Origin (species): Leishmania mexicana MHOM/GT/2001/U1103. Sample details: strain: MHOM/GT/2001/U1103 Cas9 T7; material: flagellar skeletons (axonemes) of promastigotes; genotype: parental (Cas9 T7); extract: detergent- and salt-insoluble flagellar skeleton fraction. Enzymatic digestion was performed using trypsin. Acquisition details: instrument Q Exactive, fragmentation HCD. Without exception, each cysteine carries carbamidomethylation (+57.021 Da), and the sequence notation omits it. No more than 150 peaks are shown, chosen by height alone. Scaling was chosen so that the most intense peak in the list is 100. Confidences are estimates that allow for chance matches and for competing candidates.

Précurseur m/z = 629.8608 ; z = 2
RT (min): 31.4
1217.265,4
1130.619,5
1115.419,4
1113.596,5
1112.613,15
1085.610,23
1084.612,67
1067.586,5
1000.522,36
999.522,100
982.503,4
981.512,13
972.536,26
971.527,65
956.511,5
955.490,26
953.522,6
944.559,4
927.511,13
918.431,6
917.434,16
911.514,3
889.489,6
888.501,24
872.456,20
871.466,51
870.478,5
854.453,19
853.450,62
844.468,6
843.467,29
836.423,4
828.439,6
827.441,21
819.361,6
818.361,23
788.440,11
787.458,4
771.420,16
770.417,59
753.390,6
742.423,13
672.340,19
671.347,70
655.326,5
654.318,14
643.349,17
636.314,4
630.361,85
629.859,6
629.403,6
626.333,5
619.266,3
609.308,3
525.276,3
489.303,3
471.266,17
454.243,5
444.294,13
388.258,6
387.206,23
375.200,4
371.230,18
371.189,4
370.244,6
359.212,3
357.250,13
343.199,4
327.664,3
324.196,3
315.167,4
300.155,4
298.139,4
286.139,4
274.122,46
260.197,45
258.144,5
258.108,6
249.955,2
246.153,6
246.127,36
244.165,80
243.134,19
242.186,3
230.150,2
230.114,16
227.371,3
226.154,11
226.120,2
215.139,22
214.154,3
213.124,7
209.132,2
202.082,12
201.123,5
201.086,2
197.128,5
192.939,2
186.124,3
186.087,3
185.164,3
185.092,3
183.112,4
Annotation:
999.522: b9
671.347: b6
1084.612: a10
971.527: a9
853.450: b8-H2O
770.417: b7
871.466: b8
260.197: y2
1000.522: b9 isotope
843.467: a8
972.536: a9 isotope
1085.610: a10 isotope
854.453: b8-H2O isotope
371.230: y3-NH3
643.349: a6
471.266: b4
230.114: internal-TQ
771.420: b7 isotope
1112.613: b10
654.318: b6-NH3
981.512: b9-H2O
742.423: a7
202.082: b2
844.468: a8 isotope
370.244: y3-H2O
388.258: y3
753.390: b7-NH3
629.859: p(2+)
655.326: b6-NH3 isotope
201.123: internal-SL
454.243: b4-NH3
183.112: internal-SL-H2O
315.167: b3
982.503: b9-NH3
343.199: internal-TQL
300.155: internal-AEV
944.559: y8
298.139: b3-NH3
525.276: b5-NH3
489.303: y4
359.212: y6(2+)
327.664: b6-NH3(2+)
242.186: y2-H2O
201.086: internal-AE
Plausible peptides:
- NSLRAEVTQLK, probability 0.99
Modified residues: none
Intensity explained: 57%
Cleavages seen: 9 of 10
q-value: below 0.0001
Protein: Guanine nucleotide-binding protein subunit beta-like protein (LMXM_07_1080, E9ALC7)
Protein positions: 411-421
Order not shown by the fragments: N1-S2